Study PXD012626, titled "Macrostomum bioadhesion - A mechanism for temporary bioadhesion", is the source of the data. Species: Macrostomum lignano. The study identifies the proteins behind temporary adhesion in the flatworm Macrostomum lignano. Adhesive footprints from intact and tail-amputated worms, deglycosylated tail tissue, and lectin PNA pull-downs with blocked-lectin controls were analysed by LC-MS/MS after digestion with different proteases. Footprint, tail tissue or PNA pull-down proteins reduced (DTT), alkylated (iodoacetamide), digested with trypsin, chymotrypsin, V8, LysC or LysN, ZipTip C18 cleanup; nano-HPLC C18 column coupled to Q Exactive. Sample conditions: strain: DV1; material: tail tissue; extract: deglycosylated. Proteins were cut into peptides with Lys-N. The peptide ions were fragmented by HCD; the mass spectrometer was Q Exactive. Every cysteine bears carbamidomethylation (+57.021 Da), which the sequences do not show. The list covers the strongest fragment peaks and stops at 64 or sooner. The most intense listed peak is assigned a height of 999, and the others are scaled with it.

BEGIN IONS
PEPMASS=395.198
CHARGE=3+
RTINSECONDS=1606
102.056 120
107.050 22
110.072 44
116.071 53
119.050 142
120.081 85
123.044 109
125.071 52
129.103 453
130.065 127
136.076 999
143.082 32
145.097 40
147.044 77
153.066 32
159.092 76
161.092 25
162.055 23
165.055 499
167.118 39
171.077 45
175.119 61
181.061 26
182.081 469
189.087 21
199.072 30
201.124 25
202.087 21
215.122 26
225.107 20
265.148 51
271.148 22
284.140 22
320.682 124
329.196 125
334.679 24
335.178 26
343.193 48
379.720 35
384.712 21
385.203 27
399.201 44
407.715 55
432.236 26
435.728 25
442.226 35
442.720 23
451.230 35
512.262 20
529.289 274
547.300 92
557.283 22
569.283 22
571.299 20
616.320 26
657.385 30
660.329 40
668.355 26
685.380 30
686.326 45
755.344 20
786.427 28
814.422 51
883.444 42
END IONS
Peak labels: immonium Y = 136.076; y1 = 182.081; immonium E = 102.056; immonium W = 159.092; b6++ = 407.715; b6 = 814.422; b5++ = 343.193; b6-NH3++ = 399.201; b7-H2O = 883.444; b7-H2O++ = 442.226; b7++ = 451.230; a5 = 657.385; b5 = 685.380; a6 = 786.427; b5-NH3 = 668.355; b5-NH3++ = 334.679; b7-NH3++ = 442.720; DRWV internal = 557.283; b4-NH3 = 569.283; RWVE internal = 571.299
What it could be: {"KDRWVESTY": "almost certain, 99%"}
Mods: none; Theoretical neutral mass: 1182.5669 Da; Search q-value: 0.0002; Taxon: Macrostomum lignano; Precursor neutral mass: 1182.572 Da; Residues the ladder does not order: K1-V5